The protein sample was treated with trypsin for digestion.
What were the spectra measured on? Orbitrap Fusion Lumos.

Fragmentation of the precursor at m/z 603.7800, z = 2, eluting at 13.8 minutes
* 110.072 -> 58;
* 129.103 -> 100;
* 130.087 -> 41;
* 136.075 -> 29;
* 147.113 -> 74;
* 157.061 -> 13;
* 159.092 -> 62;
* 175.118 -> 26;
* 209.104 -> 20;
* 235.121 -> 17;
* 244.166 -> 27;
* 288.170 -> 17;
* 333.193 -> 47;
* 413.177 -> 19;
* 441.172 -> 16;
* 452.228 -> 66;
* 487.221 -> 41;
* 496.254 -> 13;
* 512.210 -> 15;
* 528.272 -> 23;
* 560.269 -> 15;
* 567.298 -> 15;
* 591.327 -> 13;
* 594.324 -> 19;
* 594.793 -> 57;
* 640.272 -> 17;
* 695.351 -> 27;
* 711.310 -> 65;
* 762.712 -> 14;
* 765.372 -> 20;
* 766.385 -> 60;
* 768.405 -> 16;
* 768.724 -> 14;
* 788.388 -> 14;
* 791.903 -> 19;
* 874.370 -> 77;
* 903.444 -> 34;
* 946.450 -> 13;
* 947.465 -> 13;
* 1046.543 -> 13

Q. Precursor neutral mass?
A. The calculation (m/z − 1.00728) × 2 returns 1205.545 Da.

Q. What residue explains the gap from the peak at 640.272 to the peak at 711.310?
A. Subtraction gives 71.038, which matches the residue mass of alanine (A) (71.037).

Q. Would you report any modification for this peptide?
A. No, there is none to report.

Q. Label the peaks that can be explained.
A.
147.11 → y1 +K
333.19 → y2 +W
496.25 → y3 +Y
567.30 → y4 +A
695.35 → y5 +Q
766.39 → y6 +A
903.44 → y7 +H
452.23 → y7(2+)
560.27 → y9(2+) +SE
441.17 → b4
512.21 → b5 +A
640.27 → b6 +Q
711.31 → b7 +A
874.37 → b8 +Y
129.10 → y1-H2O
130.09 → y1-NH3
157.06 → b2-H2O
413.18 → a4
209.10 → HA internal
110.07 → immonium H
136.08 → immonium Y
159.09 → immonium W

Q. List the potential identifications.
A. SSEHAQAYWK, 99%

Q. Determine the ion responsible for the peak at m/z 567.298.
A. Peak m/z 567.298 -> y4: the last 4 residues (AYWK), charge 1+.

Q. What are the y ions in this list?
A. y1, y2, y3, y4, y5, y6, y7 and y9.

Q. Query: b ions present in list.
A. b4, b5, b6, b7 and b8.